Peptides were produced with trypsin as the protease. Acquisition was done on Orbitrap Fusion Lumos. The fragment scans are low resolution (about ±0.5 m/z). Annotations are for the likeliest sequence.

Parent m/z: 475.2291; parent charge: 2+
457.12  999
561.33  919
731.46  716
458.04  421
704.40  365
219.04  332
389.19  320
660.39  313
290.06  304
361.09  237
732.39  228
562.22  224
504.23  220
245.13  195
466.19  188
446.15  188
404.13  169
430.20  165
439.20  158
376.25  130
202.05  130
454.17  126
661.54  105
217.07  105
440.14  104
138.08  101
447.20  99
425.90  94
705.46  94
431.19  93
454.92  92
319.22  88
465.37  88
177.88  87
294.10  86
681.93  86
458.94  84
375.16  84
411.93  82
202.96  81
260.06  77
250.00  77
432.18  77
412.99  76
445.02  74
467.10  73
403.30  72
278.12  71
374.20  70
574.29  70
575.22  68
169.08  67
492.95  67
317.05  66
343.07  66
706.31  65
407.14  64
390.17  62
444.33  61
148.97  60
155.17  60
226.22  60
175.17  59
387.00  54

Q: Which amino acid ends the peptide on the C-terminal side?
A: Arginine, i.e. R.

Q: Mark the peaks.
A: 561.33 (y7+) | 731.46 (y9+) | 219.04 (b2+) | 389.19 (b4+) | 660.39 (y8+) | 290.06 (b3+) | 732.39 (y9+ 13C) | 562.22 (y7+ 13C) | 504.23 (y6+) | 245.13 (y2-NH3+) | 466.19 (parent-H2O++) | 446.15 (b5+) | 430.20 (y5-NH3+) | 376.25 (y4+) | 661.54 (y8+ 13C) | 447.20 (y5+) | 319.22 (y3+) | 574.29 (b7+) | 390.17 (b4+ 13C) | 175.17 (y1+)

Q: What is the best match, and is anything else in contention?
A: AM[Oxidation]AVGGAGGSR
Confidence: 0.99
Could also be: none

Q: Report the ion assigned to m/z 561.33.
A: The ion y7+ gives the peak at m/z 561.33; it corresponds to the last 7 residues (GGAGGSR), charge 1+.

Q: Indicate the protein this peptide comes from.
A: Protein arginine N-methyltransferase 5 (PRMT5, O14744), residues 3 to 13.

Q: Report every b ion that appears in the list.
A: b2, b3, b4, b5 and b7.

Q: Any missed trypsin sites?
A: The peptide contains none.